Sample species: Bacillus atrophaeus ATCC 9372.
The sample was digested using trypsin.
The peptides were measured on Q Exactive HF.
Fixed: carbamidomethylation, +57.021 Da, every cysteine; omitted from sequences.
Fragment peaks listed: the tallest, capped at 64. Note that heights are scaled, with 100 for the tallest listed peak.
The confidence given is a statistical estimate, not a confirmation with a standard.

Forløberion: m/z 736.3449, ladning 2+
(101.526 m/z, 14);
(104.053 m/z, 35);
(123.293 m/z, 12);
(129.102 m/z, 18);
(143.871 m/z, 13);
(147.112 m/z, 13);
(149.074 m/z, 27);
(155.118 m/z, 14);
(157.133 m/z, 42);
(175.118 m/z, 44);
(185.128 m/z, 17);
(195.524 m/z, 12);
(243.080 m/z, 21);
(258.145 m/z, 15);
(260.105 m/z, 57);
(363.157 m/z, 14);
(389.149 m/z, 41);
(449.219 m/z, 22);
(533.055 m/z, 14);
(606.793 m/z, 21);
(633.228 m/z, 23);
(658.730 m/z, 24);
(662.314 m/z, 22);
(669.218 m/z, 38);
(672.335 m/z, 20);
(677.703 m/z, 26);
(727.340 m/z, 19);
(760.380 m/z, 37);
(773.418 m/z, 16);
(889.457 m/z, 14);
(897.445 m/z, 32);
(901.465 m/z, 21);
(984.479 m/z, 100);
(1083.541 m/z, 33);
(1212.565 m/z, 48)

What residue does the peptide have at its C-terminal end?
That is arginine (R).

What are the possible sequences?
{"MQEVSHEEVIDR": 0.99}

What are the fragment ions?
104.053,imm M
175.118,y1
243.080,b2-NH3
260.105,b2
389.149,b3
449.219,y7++
606.793,y10++
662.314,y11-NH3++
727.340,precursor-H2O++
760.380,y6
897.445,y7
984.479,y8
1083.541,y9
1212.565,y10

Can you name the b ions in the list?
b2 and b3.